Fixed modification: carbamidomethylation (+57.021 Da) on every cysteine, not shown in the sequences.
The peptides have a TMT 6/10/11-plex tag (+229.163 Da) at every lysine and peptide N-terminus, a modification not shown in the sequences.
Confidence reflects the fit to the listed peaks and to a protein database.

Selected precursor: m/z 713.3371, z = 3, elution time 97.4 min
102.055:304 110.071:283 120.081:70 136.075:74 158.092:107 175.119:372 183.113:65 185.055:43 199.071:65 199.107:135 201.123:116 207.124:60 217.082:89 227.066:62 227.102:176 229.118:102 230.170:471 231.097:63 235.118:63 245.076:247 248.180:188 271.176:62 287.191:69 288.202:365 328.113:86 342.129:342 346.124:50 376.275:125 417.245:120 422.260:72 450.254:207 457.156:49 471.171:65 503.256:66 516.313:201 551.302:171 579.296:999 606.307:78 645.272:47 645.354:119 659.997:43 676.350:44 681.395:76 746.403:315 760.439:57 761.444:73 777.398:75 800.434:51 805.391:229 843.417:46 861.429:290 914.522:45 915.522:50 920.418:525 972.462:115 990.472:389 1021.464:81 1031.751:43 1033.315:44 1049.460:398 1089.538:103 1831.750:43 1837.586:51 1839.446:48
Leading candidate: GYEPEDEVEDTEVELR
Match confidence: 99%
Modifications: only the fixed ones
Formula: C88[13C]4H141N20[15N]O37
Precursor error: -0.3 ppm
Matched intensity: 82%
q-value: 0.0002
Precursor neutral mass: 2136.989 Da
Stretches of unproven order: none
Peak labels: [(102.055, "imm. E"), (136.075, "imm. Y"), (158.092, "y1-NH3"), (175.119, "y1"), (199.071, "internal DT-H2O"), (199.107, "internal EP-CO"), (201.123, "internal EV-CO"), (217.082, "internal DT"), (227.066, "internal ED-H2O"), (227.102, "internal EP"), (229.118, "internal EV"), (230.170, "cleaved tag"), (231.097, "internal TE"), (245.076, "internal ED"), (271.176, "y2-NH3"), (287.191, "b1"), (288.202, "y2"), (328.113, "internal EDT-H2O"), (342.129, "internal PED"), (346.124, "internal EDT"), (417.245, "y3"), (422.260, "a2"), (450.254, "b2"), (471.171, "internal EPED"), (516.313, "y4"), (551.302, "a3"), (579.296, "b3"), (645.354, "y5"), (676.350, "b4"), (746.403, "y6"), (777.398, "a5"), (805.391, "b5"), (843.417, "y7-H2O"), (861.429, "y7"), (920.418, "b6"), (972.462, "y8-H2O"), (990.472, "y8"), (1021.464, "a7"), (1049.460, "b7"), (1089.538, "y9")]

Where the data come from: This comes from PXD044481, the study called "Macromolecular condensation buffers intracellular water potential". The origin of the sample is Mus musculus. Experimental condition: material: primary lung fibroblasts; tmt channels: control, hypoosmotic, hyperosmotic, low temperature, high temperature (duplicates) mixed in one run. Enzymatic digestion was performed using trypsin. The fragmentation method was HCD, and the measurements were made on Q Exactive.